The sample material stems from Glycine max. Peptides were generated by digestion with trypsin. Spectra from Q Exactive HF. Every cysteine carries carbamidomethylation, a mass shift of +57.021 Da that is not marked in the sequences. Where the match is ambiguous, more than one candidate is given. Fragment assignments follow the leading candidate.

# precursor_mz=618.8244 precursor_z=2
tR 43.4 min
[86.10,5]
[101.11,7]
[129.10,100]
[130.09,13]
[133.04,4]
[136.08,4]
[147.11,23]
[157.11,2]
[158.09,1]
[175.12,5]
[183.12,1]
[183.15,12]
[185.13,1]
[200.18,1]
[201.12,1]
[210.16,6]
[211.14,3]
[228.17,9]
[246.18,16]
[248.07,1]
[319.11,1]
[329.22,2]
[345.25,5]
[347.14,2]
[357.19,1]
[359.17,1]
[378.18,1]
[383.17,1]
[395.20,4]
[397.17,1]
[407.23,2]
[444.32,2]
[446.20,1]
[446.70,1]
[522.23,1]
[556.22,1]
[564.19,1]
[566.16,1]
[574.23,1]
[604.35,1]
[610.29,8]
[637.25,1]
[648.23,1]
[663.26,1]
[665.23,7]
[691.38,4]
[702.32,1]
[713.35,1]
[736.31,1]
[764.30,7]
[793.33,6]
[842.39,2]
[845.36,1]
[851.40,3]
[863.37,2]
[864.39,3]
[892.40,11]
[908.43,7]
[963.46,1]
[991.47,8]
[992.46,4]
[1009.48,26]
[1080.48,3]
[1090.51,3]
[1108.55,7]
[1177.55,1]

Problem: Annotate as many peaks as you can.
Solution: y1 at 147.11, y2 at 246.18, y3 at 345.25, y4 at 444.32, y5 at 604.35, y6 at 691.38, y7 at 851.40, y8 at 908.43, y9 at 1009.48, y10 at 1108.55, b2 at 228.17, b3 at 329.22, b7 at 793.33, b7^2+ at 397.17, b8 at 892.40, b8^2+ at 446.70, b9 at 991.47, y1-H2O at 129.10, y1-NH3 at 130.09, y8-NH3^2+ at 446.20, y9-NH3 at 992.46, b2-H2O at 210.16, b2-NH3 at 211.14, a1 at 101.11, a2 at 200.18, internal-VT at 201.12, internal-CS at 248.07, internal-TGC at 319.11, internal-SCV at 347.14, internal-CVV at 359.17, Imm-C(cam) at 133.04

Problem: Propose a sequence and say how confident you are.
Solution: KVTGCSCVVVK
Reliability: near certain, 99%

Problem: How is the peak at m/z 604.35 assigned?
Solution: Peak at m/z 604.35, assigned y5: the last 5 residues (CVVVK), charge 1+.

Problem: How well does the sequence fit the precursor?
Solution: A theoretical m/z of 618.8256 puts the error at -1.9 ppm.